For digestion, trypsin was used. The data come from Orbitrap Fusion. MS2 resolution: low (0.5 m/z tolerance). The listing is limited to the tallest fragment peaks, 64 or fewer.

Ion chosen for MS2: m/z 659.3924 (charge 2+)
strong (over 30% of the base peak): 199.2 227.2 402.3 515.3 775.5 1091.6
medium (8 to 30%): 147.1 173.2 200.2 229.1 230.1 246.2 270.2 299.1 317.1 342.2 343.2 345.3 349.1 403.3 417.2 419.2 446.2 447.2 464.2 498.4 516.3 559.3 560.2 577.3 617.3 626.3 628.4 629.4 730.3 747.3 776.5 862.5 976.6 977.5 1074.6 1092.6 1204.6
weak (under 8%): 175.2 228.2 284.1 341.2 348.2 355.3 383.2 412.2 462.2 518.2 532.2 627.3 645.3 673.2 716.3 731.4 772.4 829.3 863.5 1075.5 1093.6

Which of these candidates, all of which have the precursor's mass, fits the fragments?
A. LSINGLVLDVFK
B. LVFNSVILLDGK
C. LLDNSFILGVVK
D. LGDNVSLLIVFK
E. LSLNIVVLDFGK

C, LLDNSFILGVVK. Tally of matched b and y ions: 5 for A, 2 for B, 13 for C, 3 for D and 4 for E.

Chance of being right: 0.99
Annotated peaks:
- 199.2: a2
- 1091.6: y10
- 402.3: y4
- 515.3: y5
- 775.5: y7
- 227.2: b2
- 1092.6: y10 iso1
- 628.4: y6
- 862.5: y8
- 246.2: y2
- 976.6: y9
- 342.2: b3
- 1074.6: y10-NH3
- 516.3: y5 iso1
- 498.4: y5-NH3
- 403.3: y4 iso1
- 629.4: y6 iso1
- 147.1: y1
- 776.5: y7 iso1
- 1204.6: y11
- 229.1: y2-NH3
- 345.3: y3
- 977.5: y9 iso1
- 863.5: y8 iso1
- 1075.5: y10-NH3 iso1
- 673.2: b6-NH3